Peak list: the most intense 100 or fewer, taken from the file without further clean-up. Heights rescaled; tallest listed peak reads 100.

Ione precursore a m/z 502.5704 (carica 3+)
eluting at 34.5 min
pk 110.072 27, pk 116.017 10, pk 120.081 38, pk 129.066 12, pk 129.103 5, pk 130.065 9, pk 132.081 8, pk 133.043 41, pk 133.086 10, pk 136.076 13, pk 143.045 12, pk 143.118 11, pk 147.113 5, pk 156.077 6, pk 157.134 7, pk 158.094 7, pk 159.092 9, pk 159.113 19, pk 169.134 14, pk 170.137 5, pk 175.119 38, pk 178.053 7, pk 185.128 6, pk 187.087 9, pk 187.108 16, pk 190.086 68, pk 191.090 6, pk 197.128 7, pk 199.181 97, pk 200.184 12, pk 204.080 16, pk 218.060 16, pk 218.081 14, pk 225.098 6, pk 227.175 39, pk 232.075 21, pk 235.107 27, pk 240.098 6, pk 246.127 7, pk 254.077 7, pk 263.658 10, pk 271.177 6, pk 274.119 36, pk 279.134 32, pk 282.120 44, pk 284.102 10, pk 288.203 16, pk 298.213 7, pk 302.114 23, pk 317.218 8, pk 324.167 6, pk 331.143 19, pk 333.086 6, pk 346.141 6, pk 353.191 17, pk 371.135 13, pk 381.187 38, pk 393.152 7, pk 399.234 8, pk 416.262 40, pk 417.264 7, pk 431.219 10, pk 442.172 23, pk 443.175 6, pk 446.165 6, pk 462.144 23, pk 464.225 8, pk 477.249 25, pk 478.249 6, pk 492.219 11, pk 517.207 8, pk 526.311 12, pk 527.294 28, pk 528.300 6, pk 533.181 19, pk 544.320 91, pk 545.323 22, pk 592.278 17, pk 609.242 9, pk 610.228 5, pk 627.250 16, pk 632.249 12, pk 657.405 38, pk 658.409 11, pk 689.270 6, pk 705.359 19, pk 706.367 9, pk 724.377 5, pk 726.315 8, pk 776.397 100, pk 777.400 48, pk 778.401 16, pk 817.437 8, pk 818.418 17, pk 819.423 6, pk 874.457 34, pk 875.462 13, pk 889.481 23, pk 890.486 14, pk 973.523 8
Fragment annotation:
immonium C(cam) 133.043
y1-NH3 158.094
immonium W 159.092
y1 175.119
y2-NH3 271.177
a2 274.119
b2-H2O 284.102
y2 288.203
b2 302.114
int C(cam)AV 331.143
y3-NH3 399.234
y3 416.262
y3 M+1 417.264
b3 462.144
y4-H2O 526.311
y4-NH3 527.294
y4-NH3 M+1 528.300
b4 533.181
y4 544.320
y4 M+1 545.323
b5 632.249
y5 657.405
y5 M+1 658.409
b6 689.270
y6 817.437
y7 874.457
y7 M+1 875.462
y8 973.523
Candidate peptides:
1) DWC(cam)AVGC(cam)IQQLR (very strong)
Modified residues: carbamidomethylation on C3 and carbamidomethylation on C7; Elemental formula: C63H100N20O19S2; Error: -1.4 ppm; Matched intensity: 33%; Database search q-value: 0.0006; Protein match: Multifunctional protein CAD (CAD, P27708); Organism: Homo sapiens; Peptide ends: one end was not made by the enzyme

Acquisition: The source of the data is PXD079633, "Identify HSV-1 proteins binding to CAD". Sample origin: Homo sapiens. Recorded for this sample: strain: HEK293T; material: cell lysate; genotype: overexpression of Flag-tagged CAD; treatment: HSV-1 infection. Enzymatic digestion was performed using trypsin. Setup: Q Exactive, HCD.